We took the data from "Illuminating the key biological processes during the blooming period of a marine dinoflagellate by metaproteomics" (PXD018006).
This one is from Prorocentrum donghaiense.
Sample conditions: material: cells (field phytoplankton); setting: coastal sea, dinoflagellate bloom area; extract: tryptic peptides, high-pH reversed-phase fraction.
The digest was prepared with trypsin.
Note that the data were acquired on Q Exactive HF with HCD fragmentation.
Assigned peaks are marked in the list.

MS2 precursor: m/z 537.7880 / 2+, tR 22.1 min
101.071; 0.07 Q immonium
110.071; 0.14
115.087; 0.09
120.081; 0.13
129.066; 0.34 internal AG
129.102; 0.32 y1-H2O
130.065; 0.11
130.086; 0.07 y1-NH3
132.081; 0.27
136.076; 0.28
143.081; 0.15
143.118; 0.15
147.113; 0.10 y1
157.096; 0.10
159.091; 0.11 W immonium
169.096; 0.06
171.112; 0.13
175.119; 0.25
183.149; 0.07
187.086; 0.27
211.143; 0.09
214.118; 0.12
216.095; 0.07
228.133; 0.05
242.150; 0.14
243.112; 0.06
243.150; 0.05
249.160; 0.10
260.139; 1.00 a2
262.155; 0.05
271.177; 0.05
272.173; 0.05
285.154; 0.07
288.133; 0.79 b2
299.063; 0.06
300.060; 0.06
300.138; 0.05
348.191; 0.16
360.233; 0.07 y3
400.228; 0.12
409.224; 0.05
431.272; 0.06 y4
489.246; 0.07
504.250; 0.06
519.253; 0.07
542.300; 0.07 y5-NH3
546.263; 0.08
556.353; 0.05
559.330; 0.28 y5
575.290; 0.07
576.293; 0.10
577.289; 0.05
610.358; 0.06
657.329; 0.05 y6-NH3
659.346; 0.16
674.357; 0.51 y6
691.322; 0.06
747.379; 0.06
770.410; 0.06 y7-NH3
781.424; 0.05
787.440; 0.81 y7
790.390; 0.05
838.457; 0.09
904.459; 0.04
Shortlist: {"TWLDQAGRK": 0.99}
Chemical formula: C47H75N15O14 | Calculated mass: 1073.5618 Da | Explained intensity: 50% | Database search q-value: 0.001 | Measured neutral mass: 1073.561 Da | Residues whose order the peaks leave open: T1-W2, G7-R8